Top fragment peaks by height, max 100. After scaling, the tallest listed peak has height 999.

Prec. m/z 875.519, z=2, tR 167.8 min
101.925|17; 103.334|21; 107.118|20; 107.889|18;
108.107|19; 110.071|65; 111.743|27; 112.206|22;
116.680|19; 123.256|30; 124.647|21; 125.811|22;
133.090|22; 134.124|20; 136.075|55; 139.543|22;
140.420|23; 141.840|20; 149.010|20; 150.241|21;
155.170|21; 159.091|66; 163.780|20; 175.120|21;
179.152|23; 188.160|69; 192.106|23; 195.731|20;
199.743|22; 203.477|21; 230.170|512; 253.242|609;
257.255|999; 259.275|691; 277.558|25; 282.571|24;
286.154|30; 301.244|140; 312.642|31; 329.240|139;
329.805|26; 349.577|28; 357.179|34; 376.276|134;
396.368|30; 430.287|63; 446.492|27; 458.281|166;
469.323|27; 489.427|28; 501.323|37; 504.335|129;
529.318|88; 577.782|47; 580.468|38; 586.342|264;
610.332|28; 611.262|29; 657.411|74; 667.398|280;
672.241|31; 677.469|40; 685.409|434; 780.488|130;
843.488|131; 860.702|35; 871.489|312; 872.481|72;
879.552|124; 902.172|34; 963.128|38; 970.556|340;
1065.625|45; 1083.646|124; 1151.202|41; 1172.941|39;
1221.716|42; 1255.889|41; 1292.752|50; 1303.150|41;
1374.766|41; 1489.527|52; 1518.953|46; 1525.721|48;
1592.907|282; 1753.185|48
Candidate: (+229.16)-VEAGVWVLYQK(+229.16) (99%)
Molecular formula: C78[13C]8H134N16[15N]2O20
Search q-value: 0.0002
Protein: Beta/gamma crystallin 'Greek key' domain-containing protein (MGAL_10B016810, A0A8B6BM26)
Location: 47-57
Organism: Mytilus galloprovincialis
Neutral mass: 1749.023 Da
Order not fixed by the main ion series: none
Interpreted peaks: 376.276 -> y1 +K(+229.16), 504.335 -> y2 +Q, 667.398 -> y3 +Y, 780.488 -> y4 +L, 879.552 -> y5 +V, 1065.625 -> y6 +W, 1221.716 -> y8 +GV, 1292.752 -> y9 +A, 329.240 -> b1 +(+229.16)-V, 458.281 -> b2 +E, 529.318 -> b3 +A, 586.342 -> b4 +G, 685.409 -> b5 +V, 871.489 -> b6 +W, 970.556 -> b7 +V, 1083.646 -> b8 +L, 1374.766 -> b10 +YQ, 301.244 -> a1, 430.287 -> a2, 501.323 -> a3, 657.411 -> a5, 843.488 -> a6, 357.179 -> internal-EAGV, 136.075 -> imm Y, 159.091 -> imm W, 230.170 -> tag ion

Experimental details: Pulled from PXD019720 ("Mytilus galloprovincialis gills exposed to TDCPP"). Taxon: Mytilus galloprovincialis. Experimental condition: run type: fraction series; material: gills; mixed conditions: control, solvent control (acetone) and TDCPP 10 µg/L at 7 and 28 days; extract: high pH reversed-phase peptide fraction; fraction: fraction 7. The enzyme used for digestion was trypsin. Which instrument? LTQ Orbitrap Elite.